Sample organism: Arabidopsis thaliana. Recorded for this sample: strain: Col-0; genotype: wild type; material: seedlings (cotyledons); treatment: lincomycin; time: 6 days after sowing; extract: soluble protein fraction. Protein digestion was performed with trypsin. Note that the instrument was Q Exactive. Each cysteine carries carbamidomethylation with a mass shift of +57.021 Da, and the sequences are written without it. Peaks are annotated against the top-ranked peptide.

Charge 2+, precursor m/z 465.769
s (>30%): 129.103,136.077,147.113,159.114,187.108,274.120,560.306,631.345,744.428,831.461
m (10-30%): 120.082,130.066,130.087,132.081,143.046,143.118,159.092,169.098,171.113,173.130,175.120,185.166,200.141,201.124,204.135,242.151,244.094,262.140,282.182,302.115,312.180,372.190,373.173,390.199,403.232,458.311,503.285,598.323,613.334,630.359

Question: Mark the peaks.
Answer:
147.11	y1
262.14	y2
390.20	y3
503.29	y4
560.31	y5
631.35	y6
744.43	y7
831.46	y8
187.11	b2
129.10	y1-H2O
130.09	y1-NH3
372.19	y3-H2O
373.17	y3-NH3
613.33	y6-H2O
169.10	b2-H2O
282.18	b3-H2O
159.11	a2
143.12	internal GL-CO
171.11	internal GL
173.13	internal SL-CO
201.12	internal SL
242.15	internal LQ
244.09	internal QD

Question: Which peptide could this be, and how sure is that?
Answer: VSLAGLQDK (99%)

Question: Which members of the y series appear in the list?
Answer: y1, y2, y3, y4, y5, y6, y7 and y8.

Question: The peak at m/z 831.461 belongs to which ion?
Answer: At m/z 831.461 the ion is y8, which denotes the last 8 residues (SLAGLQDK), charge 1+.